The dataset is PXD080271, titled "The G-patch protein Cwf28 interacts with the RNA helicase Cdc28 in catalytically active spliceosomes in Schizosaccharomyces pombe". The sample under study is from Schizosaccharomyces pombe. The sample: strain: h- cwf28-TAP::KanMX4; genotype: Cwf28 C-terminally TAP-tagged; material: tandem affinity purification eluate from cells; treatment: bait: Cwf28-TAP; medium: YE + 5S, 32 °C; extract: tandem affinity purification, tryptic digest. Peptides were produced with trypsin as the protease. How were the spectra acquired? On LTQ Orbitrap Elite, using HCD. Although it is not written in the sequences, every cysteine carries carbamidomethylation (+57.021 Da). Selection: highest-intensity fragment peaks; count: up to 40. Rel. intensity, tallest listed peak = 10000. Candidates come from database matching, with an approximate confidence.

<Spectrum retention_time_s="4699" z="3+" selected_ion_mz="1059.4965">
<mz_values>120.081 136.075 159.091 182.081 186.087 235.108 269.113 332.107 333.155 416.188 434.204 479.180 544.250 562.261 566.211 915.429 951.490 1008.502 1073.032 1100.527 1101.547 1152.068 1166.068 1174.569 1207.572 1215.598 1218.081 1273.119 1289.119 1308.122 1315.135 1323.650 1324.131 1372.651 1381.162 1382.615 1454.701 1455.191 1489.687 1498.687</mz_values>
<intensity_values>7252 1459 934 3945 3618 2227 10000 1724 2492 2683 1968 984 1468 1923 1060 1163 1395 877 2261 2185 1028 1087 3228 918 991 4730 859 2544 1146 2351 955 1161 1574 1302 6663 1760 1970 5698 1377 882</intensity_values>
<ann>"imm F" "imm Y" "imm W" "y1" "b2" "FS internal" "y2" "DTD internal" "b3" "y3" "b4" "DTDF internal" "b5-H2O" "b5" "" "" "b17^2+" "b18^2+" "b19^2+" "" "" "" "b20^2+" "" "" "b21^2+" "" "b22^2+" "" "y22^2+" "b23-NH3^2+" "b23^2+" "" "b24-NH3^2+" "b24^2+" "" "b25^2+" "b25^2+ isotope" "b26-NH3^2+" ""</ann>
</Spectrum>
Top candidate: ANFTQPGGDHLTLLHIWNEWVDTDFSY (prob. 0.99)
Mass error: +0.0 ppm
Bond coverage: 14 of 26
Protein: Pre-mRNA-splicing factor ATP-dependent RNA helicase-like protein cdc28 (cdc28, Q10752)
Organism: Schizosaccharomyces pombe
Neutral mass: 3175.468 Da